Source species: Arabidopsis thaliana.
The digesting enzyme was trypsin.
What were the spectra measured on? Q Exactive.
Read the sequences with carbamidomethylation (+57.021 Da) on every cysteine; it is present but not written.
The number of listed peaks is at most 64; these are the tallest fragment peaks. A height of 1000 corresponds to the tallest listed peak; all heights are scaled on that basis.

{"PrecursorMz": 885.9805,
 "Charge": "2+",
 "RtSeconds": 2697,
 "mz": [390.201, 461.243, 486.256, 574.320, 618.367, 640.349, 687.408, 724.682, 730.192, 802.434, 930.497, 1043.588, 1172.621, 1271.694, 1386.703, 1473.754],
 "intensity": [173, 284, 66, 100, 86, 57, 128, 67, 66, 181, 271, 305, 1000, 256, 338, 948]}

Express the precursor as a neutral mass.
1769.946 Da; that is (m/z − 1.00728) times 2.

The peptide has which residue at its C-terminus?
K = lysine.

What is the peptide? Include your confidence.
- LALSDVELQDLIAGADK, probability 0.99

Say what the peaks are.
{"390.201": "y4", "461.243": "y5", "574.320": "y6", "687.408": "y7", "802.434": "y8", "930.497": "y9", "1043.588": "y10", "1172.621": "y11", "1271.694": "y12", "1386.703": "y13", "1473.754": "y14"}

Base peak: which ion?
The signal at m/z 1172.621 corresponds to y11, namely the last 11 residues (ELQDLIAGADK), charge 1+.

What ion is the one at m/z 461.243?
m/z 461.243 represents y5, namely the last 5 residues (AGADK), charge 1+.

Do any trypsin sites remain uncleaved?
Zero.